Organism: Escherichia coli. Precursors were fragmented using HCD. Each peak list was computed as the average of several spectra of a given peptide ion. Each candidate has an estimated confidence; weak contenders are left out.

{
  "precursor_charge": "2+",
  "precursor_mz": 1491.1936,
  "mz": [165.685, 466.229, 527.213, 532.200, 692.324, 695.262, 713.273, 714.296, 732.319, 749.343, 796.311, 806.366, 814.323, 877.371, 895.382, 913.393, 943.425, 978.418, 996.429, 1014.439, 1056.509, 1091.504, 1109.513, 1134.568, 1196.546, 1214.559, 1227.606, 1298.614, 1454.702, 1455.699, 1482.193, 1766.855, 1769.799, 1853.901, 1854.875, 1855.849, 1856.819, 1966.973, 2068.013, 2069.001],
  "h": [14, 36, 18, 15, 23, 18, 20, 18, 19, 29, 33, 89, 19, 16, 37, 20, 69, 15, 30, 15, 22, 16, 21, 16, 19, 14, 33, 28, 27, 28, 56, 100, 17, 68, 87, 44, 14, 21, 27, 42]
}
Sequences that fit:
1) YTFDGETVTLSPSQ(+0.98)GVNQLHGGPEGFDK | 0.75
2) YTFDGETVTLSPSQGVN(+0.98)QLHGGPEGFDK | 0.20
Identified fragments, taking the likeliest candidate: 806.366 y8, 943.425 y9, 1482.193 p-H2O^2, 2069.001 y20, 895.382 b8-H2O, 466.229 y4, 796.311 b7-H2O, 996.429 b9-H2O, 749.343 y7, 1298.614 y12, 1455.699 y14 iso1, 1454.702 y14, 692.324 y6, 1056.509 y10, 1109.513 b10-H2O, 713.273 b6, 913.393 b8, 814.323 b7, 1196.546 b11-H2O, 732.319 y7-NH3, 527.213 b4, 695.262 b6-H2O, 1014.439 b9, 1214.559 b11